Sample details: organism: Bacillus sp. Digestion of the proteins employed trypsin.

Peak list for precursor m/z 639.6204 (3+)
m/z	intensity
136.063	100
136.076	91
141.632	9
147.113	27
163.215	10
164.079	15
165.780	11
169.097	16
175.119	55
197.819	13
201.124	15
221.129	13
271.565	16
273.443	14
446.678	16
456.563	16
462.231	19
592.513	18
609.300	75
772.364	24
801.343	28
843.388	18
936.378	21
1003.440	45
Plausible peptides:
1. NKADENEIC[+57.0215]AYFTADR (90%)
Calculated mass: 1915.8370 Da
Precursor mass error: +1.2 ppm
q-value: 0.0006
Measured neutral mass: 1915.839 Da
Peak labels:
136.063	100	?
136.076	91	imm Y
141.632	9	?
147.113	27	?
163.215	10	?
164.079	15	?
165.780	11	?
169.097	16	?
175.119	55	y1
197.819	13	?
201.124	15	?
221.129	13	?
271.565	16	?
273.443	14	?
446.678	16	?
456.563	16	?
462.231	19	y4
592.513	18	?
609.300	75	y5
772.364	24	y6
801.343	28	b7
843.388	18	?
936.378	21	?
1003.440	45	y8